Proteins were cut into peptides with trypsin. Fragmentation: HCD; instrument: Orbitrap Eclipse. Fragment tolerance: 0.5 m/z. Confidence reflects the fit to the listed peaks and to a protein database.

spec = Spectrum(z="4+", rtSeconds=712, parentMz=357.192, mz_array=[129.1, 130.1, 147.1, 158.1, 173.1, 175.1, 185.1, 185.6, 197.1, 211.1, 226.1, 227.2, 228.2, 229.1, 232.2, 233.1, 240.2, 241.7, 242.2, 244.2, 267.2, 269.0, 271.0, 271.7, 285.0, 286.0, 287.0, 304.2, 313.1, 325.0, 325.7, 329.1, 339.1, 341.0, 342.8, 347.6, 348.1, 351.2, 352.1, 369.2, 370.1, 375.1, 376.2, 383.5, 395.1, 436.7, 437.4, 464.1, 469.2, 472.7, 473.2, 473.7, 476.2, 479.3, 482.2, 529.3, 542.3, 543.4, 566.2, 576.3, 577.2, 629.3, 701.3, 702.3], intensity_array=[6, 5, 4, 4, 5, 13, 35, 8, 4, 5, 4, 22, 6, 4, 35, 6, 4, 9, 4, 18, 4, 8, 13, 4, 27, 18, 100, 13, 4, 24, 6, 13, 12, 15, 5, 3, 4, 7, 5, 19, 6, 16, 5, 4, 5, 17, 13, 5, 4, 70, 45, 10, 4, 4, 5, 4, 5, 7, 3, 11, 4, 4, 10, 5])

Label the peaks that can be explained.
175.1: y1
232.2: y2
369.2: y3
185.1: y3²⁺
482.2: y4
241.7: y4²⁺
271.0: y7³⁺
479.3: y8²⁺
543.4: y9²⁺
244.2: b2
469.2: b4
472.7: b8²⁺
529.3: b9²⁺
351.2: y3-H2O
227.2: b2-NH3
370.1: y3 13C

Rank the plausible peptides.
SRPQFRGDIHGR
Estimated confidence: high